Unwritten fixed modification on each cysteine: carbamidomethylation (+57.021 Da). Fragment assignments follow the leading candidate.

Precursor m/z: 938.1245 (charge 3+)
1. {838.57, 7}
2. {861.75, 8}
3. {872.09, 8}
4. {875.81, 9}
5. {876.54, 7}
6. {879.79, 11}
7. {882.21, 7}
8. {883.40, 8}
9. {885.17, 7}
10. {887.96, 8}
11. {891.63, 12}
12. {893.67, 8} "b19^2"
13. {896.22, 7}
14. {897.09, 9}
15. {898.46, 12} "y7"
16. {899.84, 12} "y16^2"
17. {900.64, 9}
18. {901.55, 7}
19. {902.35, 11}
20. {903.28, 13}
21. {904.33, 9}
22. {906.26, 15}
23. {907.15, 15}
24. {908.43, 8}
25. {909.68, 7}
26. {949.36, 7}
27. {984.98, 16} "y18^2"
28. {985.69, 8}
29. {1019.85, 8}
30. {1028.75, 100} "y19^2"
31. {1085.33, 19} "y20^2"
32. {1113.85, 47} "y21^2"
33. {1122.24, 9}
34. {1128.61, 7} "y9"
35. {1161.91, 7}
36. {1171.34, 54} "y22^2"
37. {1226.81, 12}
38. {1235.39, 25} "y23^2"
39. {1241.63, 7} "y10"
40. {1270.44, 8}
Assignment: SANAQDGISAVQTAEGALTEVHDMLQR, probability 90%
Chemical formula: C115H190N36O44S
Theoretical neutral mass: 2811.3457 Da
Precursor mass error: +2.1 ppm
Bonds covered: 11 of 26
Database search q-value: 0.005
Termini: one end was not made by the enzyme
Residues the ladder does not order: S1-A4, A10-V11, Q12-A17, V21-R27

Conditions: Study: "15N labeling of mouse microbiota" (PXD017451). Recorded for this sample: organism: Mus musculus gut microbiota; material: stool; treatment: 15N-labelled diet; mixture: labelled sample plus unlabelled day 0 reference. Peptides were produced with trypsin as the protease. The fragmentation method was CID, and the measurements were made on LTQ Orbitrap Elite. MS2 resolution: low (0.5 m/z tolerance).